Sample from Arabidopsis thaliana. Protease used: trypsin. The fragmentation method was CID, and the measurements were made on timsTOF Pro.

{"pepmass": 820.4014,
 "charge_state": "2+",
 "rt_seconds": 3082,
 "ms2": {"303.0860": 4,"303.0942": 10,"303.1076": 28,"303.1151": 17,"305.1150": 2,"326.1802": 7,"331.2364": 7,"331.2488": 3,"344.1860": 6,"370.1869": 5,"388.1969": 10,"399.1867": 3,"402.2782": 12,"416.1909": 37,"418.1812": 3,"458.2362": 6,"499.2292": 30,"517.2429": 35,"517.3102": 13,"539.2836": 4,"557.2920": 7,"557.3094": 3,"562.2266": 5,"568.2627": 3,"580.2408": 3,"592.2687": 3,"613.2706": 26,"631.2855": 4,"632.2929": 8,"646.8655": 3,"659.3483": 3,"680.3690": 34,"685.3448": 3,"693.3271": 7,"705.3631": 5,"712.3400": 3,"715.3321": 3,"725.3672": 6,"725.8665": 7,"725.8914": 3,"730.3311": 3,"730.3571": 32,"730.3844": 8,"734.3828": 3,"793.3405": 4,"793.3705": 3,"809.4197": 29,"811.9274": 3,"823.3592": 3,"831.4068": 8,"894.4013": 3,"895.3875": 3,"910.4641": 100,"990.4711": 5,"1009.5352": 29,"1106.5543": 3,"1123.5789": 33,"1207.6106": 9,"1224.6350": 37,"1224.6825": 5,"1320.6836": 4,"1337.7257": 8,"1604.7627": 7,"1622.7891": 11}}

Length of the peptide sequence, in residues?
14 amino acid residues.

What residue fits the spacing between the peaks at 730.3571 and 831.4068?
They sit 101.0497 apart, and that matches threonine (T) (residue mass 101.0477).

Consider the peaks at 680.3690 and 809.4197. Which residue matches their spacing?
Gap: 129.0507 | Match: glutamate (E) | Residue mass: 129.0426

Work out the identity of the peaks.
303.1076: b2, 331.2364: y3, 344.1860: internal EIT, 388.1969: a3, 402.2782: y4, 416.1909: b3, 499.2292: b4-18, 517.2429: b4, 517.3102: y5, 613.2706: b5-18, 631.2855: b5, 680.3690: y6, 712.3400: b6-18, 725.3672: y13-17^2, 725.8665: y13-17^2 M+1, 730.3571: b6, 809.4197: y7, 831.4068: b7, 910.4641: y8, 1009.5352: y9, 1106.5543: y10-17, 1123.5789: y10, 1207.6106: y11-17, 1224.6350: y11, 1320.6836: y12-17, 1337.7257: y12

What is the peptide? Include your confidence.
1. [Acetyl]-MEITNVTEYDAIAK - confident, 99%

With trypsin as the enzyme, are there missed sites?
It has none.

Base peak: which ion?
Ion: y8. m/z: 910.4641. Corresponds to the last 8 residues (TEYDAIAK), charge 1+.

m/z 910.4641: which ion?
m/z: 910.4641 | Ion: y8 | Description: the last 8 residues (TEYDAIAK), charge 1+

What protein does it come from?
Glycolate oxidase 1 (GLO1, Q9LRR9), residues 1 to 14 (not unique: other genes encoding it, 6).